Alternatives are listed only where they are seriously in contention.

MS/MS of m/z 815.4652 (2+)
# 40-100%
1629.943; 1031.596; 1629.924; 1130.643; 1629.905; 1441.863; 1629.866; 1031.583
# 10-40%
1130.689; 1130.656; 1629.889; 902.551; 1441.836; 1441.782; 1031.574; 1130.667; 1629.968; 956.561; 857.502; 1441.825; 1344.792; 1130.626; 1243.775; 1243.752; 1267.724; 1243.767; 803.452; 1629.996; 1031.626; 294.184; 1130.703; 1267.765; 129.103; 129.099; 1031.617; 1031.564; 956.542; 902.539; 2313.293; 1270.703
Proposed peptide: STPTLVEVSRSLGKVG, almost certain, 99%
Modifications: none
Error: +3.7 ppm
Matched intensity: 20%
Cleavages seen: 7 of 15
Protein: Albumin (ALB, P02769)
Position in protein: 442-457
Taxon: Bos taurus
Observed mass: 1628.916 Da
Annotation: 902.539 = y9 | 1031.583 = y10 | 1130.656 = y11 | 1243.752 = y12 | 1270.703 = b12 | 1344.792 = y13 | 1441.836 = y14 | 1629.924 = precursor

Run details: The sample was sourced from Homo sapiens. Sample details: run type: fraction series; strain: IHW09100; material: HLA-homozygous B lymphoblastoid cells; medium: RPMI with 15% fetal bovine serum and sodium pyruvate; extract: HLA-DQ-bound peptides (SPVL3 antibody affinity eluate); fraction: RP-HPLC fraction 22. No protease step here; the peptides were measured undigested. Analysis was carried out on TripleTOF 5600.